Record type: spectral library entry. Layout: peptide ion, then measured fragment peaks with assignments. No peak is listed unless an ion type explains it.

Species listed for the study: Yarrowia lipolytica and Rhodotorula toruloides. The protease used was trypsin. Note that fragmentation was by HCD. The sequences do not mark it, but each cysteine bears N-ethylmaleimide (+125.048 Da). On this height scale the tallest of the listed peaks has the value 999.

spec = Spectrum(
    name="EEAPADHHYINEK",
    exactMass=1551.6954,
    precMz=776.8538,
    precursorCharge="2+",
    peaks={767.848: (999, "precursor-H2O²⁺"), 612.295: (846, "y10²⁺"), 647.811: (494, "y11²⁺"), 1223.572: (444, "y10"), 259.092: (288, "b2"), 372.185: (264, "y3-H2O"), 803.405: (237, "y6"), 390.196: (216, "y3"), 147.112: (214, "y1"), 940.452: (204, "y7"), 284.124: (178, "internal-PAD"), 1050.428: (178, "b9"), 603.288: (162, "y10-H2O²⁺"), 355.160: (160, "internal-APAD")}
)
Est. probability: 99%

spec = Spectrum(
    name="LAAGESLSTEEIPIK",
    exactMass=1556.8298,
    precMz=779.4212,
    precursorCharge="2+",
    peaks={357.249: (999, "y3"), 916.497: (799, "y8"), 1116.611: (630, "y10"), 185.128: (481, "b2"), 1302.676: (388, "y12"), 1373.711: (349, "y13"), 1029.579: (332, "y9"), 157.133: (265, "a2"), 829.464: (219, "y7"), 1245.654: (158, "y11"), 470.333: (153, "y4"), 147.112: (124, "y1"), 183.149: (112, "internal-IP-CO"), 256.165: (107, "b3"), 258.108: (106, "internal-AGE"), 329.145: (105, "internal-AAGE"), 211.144: (104, "internal-IP"), 770.410: (91, "precursor-H2O²⁺"), 728.420: (86, "y6"), 1088.508: (81, "b11"), 187.071: (78, "internal-GE"), 1444.738: (78, "y14"), 529.261: (76, "b6"), 345.139: (69, "internal-AGES"), 678.354: (67, "y13-H2O²⁺"), 447.171: (64, "internal-STEE"), 599.375: (62, "y5"), 442.229: (59, "b5"), 414.233: (59, "a5"), 511.249: (56, "b6-H2O"), 313.186: (52, "b4"), 1070.499: (50, "b11-H2O"), 256.093: (46, "internal-GES-H2O"), 274.103: (45, "internal-GES")}
)
Est. probability: 99%